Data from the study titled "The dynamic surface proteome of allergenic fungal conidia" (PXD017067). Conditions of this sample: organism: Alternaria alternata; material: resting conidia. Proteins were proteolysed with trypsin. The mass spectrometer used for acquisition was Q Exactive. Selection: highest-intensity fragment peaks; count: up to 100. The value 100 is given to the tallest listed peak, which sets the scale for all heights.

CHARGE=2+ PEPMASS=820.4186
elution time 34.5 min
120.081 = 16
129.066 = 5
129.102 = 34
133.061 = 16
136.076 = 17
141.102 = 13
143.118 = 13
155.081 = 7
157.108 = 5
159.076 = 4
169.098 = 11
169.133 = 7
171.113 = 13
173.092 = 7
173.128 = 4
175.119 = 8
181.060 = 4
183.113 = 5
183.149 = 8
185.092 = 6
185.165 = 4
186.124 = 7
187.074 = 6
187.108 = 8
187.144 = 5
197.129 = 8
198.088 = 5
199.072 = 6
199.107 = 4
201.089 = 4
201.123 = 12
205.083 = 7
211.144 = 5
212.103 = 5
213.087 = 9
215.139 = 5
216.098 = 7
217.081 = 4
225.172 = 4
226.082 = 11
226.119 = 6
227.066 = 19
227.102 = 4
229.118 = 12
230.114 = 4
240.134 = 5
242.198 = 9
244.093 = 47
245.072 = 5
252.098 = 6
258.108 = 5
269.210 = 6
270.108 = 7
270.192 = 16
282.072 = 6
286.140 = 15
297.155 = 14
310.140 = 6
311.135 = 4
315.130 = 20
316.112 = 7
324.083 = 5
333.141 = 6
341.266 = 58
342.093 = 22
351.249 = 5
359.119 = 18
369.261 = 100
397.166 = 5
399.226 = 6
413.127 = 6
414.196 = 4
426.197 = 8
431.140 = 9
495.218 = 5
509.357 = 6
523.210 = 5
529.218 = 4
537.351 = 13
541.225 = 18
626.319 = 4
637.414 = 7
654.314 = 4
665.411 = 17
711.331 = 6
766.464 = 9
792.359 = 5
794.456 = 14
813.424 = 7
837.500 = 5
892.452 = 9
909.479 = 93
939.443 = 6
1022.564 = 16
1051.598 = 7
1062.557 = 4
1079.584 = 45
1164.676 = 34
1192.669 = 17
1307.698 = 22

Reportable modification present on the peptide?
Modifications to report: none.

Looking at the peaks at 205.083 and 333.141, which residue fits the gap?
The gap amounts to 128.058; the matching residue is glutamine (Q) at residue mass 128.059.

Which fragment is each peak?
y2 (205.083), y3 (333.141), b2 (270.192), b3 (369.261), b5 (537.351), b6 (665.411), b7 (794.456), b8 (909.479), b9 (1022.564), b10 (1079.584), b11 (1192.669), b12 (1307.698), y2-H2O (187.074), y3-H2O (315.130), y3-NH3 (316.112), y4-NH3 (431.140), b3-H2O (351.249), b8-NH3 (892.452), b10-NH3 (1062.557), a2 (242.198), a3 (341.266), a5 (509.357), a6 (637.414), a11 (1164.676), int PA-CO (141.102), int LG-CO (143.118), int PA (169.098), int VP-CO (169.133), int LG (171.113), int VP (197.129), int DL-CO (201.123), int DQ-CO (216.098), int DL (229.118), int QE-CO (230.114), int DQ (244.093), int QE (258.108), int DLG (286.140), int PAQ (297.155), int DQD (359.119), int DLGL (399.226), int GLDQ (414.196), int PAQE (426.197), int PAQED (541.225), int PAQEDL (654.314)

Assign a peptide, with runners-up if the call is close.
RIVPAQEDLGLDQDA (0.99)

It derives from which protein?
Pyruvate kinase (CC77DRAFT_60210, A0A177E495, Alternaria alternata), residues 521 to 535 (not unique: other genes encoding it, 1).

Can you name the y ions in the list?
y2 and y3.

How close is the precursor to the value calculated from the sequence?
The calculated m/z comes out at 820.4179, for an error of +0.8 ppm.

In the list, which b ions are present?
b2, b3, b5, b6, b7, b8, b9, b10, b11 and b12.